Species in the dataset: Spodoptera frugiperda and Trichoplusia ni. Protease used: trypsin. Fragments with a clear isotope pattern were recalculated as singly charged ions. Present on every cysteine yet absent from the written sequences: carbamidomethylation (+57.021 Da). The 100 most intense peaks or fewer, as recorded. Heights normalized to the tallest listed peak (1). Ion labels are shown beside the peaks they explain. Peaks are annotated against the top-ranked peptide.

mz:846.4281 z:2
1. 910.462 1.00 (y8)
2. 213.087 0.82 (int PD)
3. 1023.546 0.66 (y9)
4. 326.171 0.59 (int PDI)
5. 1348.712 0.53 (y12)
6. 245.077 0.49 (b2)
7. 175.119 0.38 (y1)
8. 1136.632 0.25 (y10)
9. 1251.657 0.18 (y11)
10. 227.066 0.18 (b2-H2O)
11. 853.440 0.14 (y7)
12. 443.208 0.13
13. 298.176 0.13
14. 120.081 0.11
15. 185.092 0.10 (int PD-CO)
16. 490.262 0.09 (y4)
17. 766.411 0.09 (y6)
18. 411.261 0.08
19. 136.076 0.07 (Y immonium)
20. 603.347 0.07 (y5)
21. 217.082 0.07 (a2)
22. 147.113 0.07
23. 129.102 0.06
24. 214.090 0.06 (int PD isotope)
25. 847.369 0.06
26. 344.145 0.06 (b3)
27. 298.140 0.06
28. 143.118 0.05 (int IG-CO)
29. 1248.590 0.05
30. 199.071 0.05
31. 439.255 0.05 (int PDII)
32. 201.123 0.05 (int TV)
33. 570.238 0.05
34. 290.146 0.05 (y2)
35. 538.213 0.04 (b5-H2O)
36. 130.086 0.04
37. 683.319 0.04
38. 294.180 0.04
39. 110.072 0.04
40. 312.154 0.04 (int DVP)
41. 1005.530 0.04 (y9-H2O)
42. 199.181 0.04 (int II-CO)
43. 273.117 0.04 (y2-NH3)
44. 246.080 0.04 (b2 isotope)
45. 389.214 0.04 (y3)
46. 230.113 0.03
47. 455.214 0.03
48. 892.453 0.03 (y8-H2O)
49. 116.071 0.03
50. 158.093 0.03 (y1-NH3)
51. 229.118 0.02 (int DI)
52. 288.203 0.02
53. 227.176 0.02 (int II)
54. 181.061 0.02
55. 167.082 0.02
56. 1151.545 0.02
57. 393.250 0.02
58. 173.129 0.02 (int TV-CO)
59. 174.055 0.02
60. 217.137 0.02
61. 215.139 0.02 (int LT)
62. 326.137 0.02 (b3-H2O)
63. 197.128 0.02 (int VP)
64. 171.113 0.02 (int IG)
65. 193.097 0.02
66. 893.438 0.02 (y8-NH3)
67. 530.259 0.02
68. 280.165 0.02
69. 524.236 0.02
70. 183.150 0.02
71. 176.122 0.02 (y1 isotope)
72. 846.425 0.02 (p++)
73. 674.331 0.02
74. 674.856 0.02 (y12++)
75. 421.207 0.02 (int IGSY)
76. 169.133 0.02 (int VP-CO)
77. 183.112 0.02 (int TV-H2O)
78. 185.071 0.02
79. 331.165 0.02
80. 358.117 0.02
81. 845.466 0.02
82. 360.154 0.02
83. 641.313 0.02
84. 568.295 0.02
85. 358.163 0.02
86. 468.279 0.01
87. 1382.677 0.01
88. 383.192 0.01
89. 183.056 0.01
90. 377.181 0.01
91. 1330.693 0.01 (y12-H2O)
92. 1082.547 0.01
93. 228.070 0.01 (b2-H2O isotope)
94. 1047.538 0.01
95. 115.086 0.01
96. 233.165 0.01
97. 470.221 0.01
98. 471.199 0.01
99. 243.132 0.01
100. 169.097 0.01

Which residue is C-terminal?
The residue is arginine (R).

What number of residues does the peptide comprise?
A total of 15 residues.

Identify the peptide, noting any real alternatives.
1. EDVPDIIGSYLTVDR (99%)

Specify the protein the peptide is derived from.
Soluble interferon alpha/beta receptor OPG204 (LOC118263138, A0A9R0CVQ0, Spodoptera frugiperda), residues 202 to 216; it is shared, with other genes numbering 1.

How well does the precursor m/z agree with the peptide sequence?
The error is +0.2 ppm, given a calculated m/z of 846.4280.

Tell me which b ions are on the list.
b2 and b3.